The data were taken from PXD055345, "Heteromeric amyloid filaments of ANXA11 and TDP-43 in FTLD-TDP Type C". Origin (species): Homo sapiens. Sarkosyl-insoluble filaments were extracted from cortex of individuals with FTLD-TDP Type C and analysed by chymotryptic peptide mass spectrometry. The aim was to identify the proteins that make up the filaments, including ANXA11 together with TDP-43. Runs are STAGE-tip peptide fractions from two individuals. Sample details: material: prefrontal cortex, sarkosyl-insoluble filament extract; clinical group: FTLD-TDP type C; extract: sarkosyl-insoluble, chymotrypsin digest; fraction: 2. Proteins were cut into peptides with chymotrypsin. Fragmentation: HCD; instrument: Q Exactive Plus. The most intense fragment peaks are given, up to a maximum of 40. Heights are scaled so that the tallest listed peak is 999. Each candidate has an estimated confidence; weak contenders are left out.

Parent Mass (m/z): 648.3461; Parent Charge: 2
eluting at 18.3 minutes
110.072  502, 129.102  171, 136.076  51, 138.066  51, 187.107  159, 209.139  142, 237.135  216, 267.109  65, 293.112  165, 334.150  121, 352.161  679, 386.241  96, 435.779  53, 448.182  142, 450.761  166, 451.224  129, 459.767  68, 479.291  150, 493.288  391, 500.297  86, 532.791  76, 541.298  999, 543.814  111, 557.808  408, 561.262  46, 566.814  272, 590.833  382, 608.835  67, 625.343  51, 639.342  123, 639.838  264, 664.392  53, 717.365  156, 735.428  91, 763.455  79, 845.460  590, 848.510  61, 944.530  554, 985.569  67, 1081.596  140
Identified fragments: 448.182 y3 +HEY, 561.262 y4 +I, 717.365 y5 +R, 845.460 y6 +K, 944.530 y7 +V, 1081.596 y8 +H, 541.298 y8^2, 590.833 y9^2 +V, 352.161 b3 +DVH, 735.428 b6 +VKR, 848.510 b7 +I, 985.569 b8 +H, 493.288 b8^2, 557.808 b9^2 +E, 293.112 y2-18, 334.150 b3-18, 187.107 a2, 639.342 precursor-18^2, 639.838 precursor-17^2, 209.139 int. VH-28, 237.135 int. VH, 267.109 int. HE, 110.072 imm H, 136.076 imm Y
Matches:
1. DVHVKRIHEY 99%
Formula: C58H90N18O16
Error: -0.4 ppm
Explained intensity: 80%
Bonds covered: 9 of 9
From protein: Glycogen phosphorylase, brain form (PYGB, P11216)
Protein positions: 565-574
Protein's organism: Homo sapiens
Precursor neutral mass: 1294.678 Da